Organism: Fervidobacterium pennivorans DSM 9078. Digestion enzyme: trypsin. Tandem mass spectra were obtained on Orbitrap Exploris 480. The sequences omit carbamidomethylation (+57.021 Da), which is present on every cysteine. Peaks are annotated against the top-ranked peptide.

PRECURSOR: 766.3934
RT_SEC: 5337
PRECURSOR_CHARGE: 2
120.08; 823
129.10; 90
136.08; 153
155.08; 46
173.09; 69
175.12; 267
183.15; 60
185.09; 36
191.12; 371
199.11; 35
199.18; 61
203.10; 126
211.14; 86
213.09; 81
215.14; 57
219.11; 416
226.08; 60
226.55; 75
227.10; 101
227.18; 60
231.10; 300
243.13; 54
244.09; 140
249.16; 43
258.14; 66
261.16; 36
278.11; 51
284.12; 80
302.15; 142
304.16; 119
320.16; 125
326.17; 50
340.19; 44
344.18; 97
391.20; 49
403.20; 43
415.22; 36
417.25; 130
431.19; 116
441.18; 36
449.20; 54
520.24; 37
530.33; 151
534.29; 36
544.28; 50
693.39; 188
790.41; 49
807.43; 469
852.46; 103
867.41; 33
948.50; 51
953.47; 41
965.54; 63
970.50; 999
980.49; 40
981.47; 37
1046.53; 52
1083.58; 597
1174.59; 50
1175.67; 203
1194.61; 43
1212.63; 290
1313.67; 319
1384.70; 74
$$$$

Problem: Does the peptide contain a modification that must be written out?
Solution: No, nothing to report.

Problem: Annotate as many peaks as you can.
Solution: y1 (175.12), y2 (304.16), y3 (417.25), y4 (530.33), y5 (693.39), y6 (807.43), y7 (970.50), y8 (1083.58), y9 (1212.63), y10 (1313.67), y11 (1384.70), b2 (219.11), b3 (320.16), b4 (449.20), y6-NH3 (790.41), y7-NH3 (953.47), y9-H2O (1194.61), b3-H2O (302.15), b4-H2O (431.19), b5-H2O (544.28), a2 (191.12), int. AT-H2O (155.08), int. AT (173.09), int. LI-CO (199.18), int. TE-CO (203.10), int. TE-H2O (213.09), int. EL-CO (215.14), int. LI (227.18), int. TE (231.10), int. EL (243.13), int. YN (278.11), int. TEL-H2O (326.17), int. TEL (344.18), int. LYN (391.20), int. ATEL (415.22), int. YNY (441.18), int. ELYN (520.24), immonium F (120.08), immonium Y (136.08)

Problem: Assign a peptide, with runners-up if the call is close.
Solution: FATELYNYLIER
ID confidence: 0.99

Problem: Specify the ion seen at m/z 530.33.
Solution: The ion at m/z 530.33 is y4, corresponding to the last 4 residues (LIER), charge 1+.

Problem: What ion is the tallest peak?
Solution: m/z 970.50 is labelled y7, which refers to the last 7 residues (YNYLIER), charge 1+.

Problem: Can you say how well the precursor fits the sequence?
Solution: Calculated m/z: 766.3932; error: +0.3 ppm.

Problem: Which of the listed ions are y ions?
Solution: y1, y2, y3, y4, y5, y6, y7, y8, y9, y10 and y11.